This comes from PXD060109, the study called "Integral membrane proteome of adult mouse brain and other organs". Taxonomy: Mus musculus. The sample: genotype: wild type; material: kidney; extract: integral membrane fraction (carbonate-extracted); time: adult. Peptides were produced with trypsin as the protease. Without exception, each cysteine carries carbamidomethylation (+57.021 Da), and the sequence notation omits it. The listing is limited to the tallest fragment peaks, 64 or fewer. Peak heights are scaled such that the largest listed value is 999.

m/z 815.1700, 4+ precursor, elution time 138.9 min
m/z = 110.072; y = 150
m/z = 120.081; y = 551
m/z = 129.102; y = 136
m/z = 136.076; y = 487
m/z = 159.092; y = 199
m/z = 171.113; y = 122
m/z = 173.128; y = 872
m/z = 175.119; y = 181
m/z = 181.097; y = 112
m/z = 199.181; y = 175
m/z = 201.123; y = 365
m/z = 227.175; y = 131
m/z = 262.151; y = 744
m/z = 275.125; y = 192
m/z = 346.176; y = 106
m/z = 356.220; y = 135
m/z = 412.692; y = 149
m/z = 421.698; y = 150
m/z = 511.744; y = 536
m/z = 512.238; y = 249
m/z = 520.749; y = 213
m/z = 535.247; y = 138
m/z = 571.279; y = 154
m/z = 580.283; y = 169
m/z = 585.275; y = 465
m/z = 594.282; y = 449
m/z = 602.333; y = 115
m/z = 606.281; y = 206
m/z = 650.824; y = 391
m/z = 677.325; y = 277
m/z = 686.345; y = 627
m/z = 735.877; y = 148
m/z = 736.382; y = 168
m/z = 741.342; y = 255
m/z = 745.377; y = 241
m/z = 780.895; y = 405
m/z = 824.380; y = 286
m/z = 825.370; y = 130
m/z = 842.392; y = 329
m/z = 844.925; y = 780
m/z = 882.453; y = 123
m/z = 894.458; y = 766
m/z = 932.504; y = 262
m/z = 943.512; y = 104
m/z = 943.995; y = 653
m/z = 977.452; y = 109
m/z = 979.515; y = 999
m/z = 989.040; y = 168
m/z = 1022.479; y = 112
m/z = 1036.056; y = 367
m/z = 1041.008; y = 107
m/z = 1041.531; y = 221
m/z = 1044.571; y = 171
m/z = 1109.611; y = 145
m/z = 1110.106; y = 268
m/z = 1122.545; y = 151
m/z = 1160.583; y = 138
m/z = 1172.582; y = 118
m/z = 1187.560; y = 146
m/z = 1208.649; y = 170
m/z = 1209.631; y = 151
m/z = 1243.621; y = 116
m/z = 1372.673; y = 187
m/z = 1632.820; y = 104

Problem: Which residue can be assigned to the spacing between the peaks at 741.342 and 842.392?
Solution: A residue mass of 101.048, that of threonine (T), matches the observed gap of 101.050.

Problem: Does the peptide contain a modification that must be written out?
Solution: Modifications to report: none.

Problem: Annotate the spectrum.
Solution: 175.119 y1 +R, 262.151 y2 +S, 535.247 y5 +ASD, 606.281 y6 +A, 677.325 y7 +A, 977.452 y10 +GGW, 745.377 y15²⁺, 780.895 y16²⁺ +A, 844.925 y17²⁺ +Q, 894.458 y18²⁺ +V, 943.995 y19²⁺ +V, 979.515 y20²⁺ +A, 1036.056 y21²⁺ +I, 1208.649 y24²⁺ +PTF, 275.125 b2 +HH, 741.342 b6, 842.392 b7 +T, 421.698 b7²⁺, 520.749 b9²⁺ +PT, 1187.560 b10 +F, 594.282 b10²⁺, 650.824 b11²⁺ +I, 686.345 b12²⁺ +A, 735.877 b13²⁺ +V, 1372.673 y14-H2O, 736.382 y15-H2O²⁺, 824.380 b7-H2O, 412.692 b7-H2O²⁺, 1022.479 b9-H2O, 511.744 b9-H2O²⁺, 585.275 b10-H2O²⁺, 171.113 int. AV, 173.128 int. VT-CO, 201.123 int. VT, 346.176 int. PTF, 110.072 imm(H), 120.081 imm(F), 159.092 imm(W)

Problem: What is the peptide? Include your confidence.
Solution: HHHTEVTPTFIAVVQAVVRASGGWAAASDSR
Chance of being right: 99%
Other possibilities: none found

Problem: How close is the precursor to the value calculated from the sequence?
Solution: Calculated m/z: 815.1695; error: +0.6 ppm.

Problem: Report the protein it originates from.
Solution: Glutathione hydrolase 1 proenzyme (Ggt1, Q60928), residues 530 to 560.